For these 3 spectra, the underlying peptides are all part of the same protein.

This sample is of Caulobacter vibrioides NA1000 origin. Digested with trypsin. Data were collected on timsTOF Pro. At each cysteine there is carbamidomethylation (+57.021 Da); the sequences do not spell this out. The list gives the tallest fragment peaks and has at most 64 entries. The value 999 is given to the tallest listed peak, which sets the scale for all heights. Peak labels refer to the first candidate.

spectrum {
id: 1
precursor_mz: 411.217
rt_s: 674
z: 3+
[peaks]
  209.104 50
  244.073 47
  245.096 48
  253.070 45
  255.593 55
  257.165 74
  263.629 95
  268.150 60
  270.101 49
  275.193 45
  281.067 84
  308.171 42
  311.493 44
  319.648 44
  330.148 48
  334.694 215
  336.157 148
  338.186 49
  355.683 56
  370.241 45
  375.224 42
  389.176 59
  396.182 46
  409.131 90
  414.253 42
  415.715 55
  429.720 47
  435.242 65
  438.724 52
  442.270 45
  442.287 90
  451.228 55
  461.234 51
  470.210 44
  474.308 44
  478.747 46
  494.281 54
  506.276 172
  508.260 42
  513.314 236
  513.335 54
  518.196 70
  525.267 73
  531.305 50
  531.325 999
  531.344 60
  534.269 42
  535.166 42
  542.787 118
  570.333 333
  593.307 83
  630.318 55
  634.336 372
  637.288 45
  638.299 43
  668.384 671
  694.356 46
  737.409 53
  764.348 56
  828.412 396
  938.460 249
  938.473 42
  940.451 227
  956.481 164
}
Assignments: 531.325 = y5 | 668.384 = y6 | 828.412 = y7 | 938.460 = y8-18 | 513.314 = y5-18 | 940.451 = b8-18 | 334.694 = y6^2 | 956.481 = y8 | 542.787 = y9^2 | 257.165 = y2-17 | 478.747 = y8^2 | 370.241 = y3-17 | 474.308 = y4 | 534.269 = y9-17^2
Potential peptides:
#1 FKQCHGSLVR	99%

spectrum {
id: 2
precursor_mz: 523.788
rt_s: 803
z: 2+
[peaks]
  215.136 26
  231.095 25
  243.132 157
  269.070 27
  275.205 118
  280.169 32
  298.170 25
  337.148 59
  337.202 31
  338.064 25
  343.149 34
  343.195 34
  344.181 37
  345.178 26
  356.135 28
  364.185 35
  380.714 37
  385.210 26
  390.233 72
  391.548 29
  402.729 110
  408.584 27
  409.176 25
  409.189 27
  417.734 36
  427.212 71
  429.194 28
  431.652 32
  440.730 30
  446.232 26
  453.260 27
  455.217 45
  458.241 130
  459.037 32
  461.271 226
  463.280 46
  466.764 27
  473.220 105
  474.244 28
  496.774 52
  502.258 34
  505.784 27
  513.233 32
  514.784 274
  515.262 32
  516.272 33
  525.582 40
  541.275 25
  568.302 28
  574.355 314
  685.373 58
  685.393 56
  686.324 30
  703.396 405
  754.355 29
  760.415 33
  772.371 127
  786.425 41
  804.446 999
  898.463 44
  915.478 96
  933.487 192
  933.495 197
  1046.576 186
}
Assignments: 804.446 = y7 | 703.396 = y6 | 574.355 = y5 | 514.784 = precursor-18^2 | 461.271 = y4 | 933.487 = y8 | 1046.576 = precursor | 243.132 = b2 | 458.241 = y8-18^2 | 772.371 = b7 | 275.205 = y2 | 402.729 = y7^2 | 473.220 = b4 | 915.478 = y8-18 | 390.233 = y3 | 685.393 = y6-18 | 455.217 = b4-18 | 786.425 = y7-18 | 344.181 = b3 | 343.195 = y6-18^2 | 754.355 = b7-18 | 568.302 = b5-18 | 429.194 = internal EIAD | 215.136 = a2
Potential peptides:
#1 LETEIADKK	99%

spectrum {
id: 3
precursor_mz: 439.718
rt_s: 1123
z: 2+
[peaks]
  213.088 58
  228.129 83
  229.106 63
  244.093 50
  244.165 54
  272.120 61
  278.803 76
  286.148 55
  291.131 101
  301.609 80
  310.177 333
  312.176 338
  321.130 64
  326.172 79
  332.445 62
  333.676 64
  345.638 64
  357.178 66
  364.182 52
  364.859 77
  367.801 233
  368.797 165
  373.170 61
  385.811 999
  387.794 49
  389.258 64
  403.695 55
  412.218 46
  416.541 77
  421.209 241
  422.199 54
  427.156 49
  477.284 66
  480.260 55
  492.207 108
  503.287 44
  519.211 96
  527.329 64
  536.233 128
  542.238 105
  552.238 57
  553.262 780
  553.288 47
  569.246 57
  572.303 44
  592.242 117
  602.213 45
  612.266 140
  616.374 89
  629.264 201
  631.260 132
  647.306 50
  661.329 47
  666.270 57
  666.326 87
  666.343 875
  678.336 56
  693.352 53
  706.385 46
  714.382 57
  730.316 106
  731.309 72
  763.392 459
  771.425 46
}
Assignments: 666.343 = y5 | 553.262 = y4 | 763.392 = y6 | 310.177 = y2 | 421.209 = y3-18 | 536.233 = y4-17 | 326.172 = b3 | 357.178 = internal LNE | 333.676 = y5^2 | 213.088 = b2 | 552.238 = b5-17 | 569.246 = b5 | 422.199 = b4-18
Potential peptides:
#1 DPLNEYK	90%

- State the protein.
  Protein translocase subunit SecA (secA, B8H392).

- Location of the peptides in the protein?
  LETEIADKK (549-557), DPLNEYK (809-815), FKQCHGSLVR (914-923).

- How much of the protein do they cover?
  26/923 residues (3%).